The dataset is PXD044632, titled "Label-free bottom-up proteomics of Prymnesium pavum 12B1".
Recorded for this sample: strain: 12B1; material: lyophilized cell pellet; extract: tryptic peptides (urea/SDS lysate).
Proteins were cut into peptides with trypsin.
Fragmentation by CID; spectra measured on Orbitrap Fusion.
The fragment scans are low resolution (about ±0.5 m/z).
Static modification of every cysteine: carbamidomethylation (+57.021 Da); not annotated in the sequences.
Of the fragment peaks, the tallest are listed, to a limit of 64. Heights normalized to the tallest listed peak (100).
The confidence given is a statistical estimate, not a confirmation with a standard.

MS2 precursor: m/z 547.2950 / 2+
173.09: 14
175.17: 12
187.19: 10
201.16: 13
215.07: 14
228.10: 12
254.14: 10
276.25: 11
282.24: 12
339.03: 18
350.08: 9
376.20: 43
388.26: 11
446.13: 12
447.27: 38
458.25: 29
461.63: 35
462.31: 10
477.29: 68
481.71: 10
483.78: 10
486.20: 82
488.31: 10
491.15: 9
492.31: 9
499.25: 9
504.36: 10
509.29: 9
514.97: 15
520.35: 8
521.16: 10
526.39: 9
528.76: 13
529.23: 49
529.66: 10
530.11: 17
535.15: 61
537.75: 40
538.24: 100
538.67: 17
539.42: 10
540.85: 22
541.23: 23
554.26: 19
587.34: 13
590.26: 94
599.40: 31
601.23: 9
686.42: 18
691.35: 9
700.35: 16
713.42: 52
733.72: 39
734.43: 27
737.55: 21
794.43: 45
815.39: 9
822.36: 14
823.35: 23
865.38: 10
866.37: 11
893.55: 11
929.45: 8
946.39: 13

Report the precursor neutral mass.
In daltons, 1092.575, from (m/z − 1.00728) × 2.

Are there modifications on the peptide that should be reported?
No modification to report.

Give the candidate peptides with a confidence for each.
EAVGFLTSAAK
Estimated probability: 0.99

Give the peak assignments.
173.09 (a2), 201.16 (b2 or y2-NH3), 282.24 (b3-H2O), 376.20 (y4), 447.27 (y9++), 477.29 (y5), 486.20 (b5-H2O), 504.36 (b5), 538.24 (precursor-H2O++), 590.26 (y6), 700.35 (b7-H2O), 737.55 (y7), 794.43 (y8), 893.55 (y9), 929.45 (b10-H2O)